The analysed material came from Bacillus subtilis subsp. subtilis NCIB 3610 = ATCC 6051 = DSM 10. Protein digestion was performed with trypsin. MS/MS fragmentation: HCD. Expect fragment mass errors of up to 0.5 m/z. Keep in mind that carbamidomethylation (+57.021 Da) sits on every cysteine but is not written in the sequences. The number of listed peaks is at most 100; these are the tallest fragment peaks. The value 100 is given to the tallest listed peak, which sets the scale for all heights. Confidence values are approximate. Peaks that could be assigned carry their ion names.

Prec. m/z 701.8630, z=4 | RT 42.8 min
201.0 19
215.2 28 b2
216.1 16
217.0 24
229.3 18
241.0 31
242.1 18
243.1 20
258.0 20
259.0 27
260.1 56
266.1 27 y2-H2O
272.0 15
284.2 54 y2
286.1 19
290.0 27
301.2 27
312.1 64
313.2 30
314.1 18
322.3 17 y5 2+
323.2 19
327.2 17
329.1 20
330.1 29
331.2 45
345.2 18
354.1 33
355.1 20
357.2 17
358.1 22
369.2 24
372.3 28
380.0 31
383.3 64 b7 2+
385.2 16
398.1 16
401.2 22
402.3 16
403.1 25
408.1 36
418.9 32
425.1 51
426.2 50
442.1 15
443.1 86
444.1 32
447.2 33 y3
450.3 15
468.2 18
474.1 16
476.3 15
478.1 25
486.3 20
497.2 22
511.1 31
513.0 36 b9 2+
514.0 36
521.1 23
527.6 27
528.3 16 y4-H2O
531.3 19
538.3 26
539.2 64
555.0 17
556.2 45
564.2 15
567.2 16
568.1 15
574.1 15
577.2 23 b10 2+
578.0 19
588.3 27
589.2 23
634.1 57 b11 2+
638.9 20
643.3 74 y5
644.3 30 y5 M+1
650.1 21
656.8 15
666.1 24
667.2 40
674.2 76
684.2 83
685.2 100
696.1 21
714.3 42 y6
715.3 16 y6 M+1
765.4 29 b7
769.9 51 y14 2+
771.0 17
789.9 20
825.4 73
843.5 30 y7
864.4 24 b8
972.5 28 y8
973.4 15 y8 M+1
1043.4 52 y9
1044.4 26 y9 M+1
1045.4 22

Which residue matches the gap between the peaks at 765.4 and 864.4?
The residue mass of valine (V) is 99.1, which matches the gap of 99.0.

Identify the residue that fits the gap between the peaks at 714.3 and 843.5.
The interval measures 129.2 and matches glutamate (E), residue mass 129.0.

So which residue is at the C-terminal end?
K = lysine.

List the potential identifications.
LTHKGEVVCELPVDALAEEAPVYHK (prob. 0.99)